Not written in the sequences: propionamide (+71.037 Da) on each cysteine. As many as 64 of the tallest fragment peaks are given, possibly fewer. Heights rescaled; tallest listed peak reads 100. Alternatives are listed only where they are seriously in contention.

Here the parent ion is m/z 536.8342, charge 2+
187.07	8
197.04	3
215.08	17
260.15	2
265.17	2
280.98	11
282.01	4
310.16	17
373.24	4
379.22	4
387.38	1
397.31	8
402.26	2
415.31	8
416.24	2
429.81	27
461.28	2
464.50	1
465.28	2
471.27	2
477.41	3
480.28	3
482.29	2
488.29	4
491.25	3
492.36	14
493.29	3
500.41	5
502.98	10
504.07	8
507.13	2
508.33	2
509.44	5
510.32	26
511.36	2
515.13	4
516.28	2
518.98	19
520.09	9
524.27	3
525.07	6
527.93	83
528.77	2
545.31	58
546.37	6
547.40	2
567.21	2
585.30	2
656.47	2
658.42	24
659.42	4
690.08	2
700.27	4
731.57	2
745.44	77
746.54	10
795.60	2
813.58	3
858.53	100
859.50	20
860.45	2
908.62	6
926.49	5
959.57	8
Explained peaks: 260.15 y2; 373.24 y3; 488.29 y4; 545.31 y5; 658.42 y6; 745.44 y7; 858.53 y8; 429.81 y8^2; 959.57 y9; 480.28 y9^2; 215.08 b2; 415.31 b4; 700.27 b7; 813.58 b8; 926.49 b9; 197.04 b2-18; 310.16 b3-18; 397.31 b4-18; 510.32 b5-18; 795.60 b8-18; 908.62 b9-18; 187.07 a2; 500.41 a5; 527.93 p-18^2; 416.24 b4 isotope; 511.36 b5-18 isotope; 546.37 y5 isotope; 659.42 y6 isotope; 746.54 y7 isotope; 859.50 y8 isotope
Proposed sequence: LTISLGDIIK (almost certain, 99%)
Theoretical neutral mass: 1071.6540 Da
Intensity explained: 80%
Observed mass: 1071.654 Da
Residues whose order the peaks leave open: none

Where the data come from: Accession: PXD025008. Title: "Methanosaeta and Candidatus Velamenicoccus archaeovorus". Conditions of this sample: run type: fraction series; organism: Methanosaeta and Candidatus Velamenicoccus archaeovorus (enrichment culture); material: cells; medium: methanogenic medium with limonene as carbon source; fraction: gel slice 10. Proteins were cut into peptides with trypsin. Setup: LTQ Orbitrap Velos, CID. MS2 resolution: low (0.5 m/z tolerance).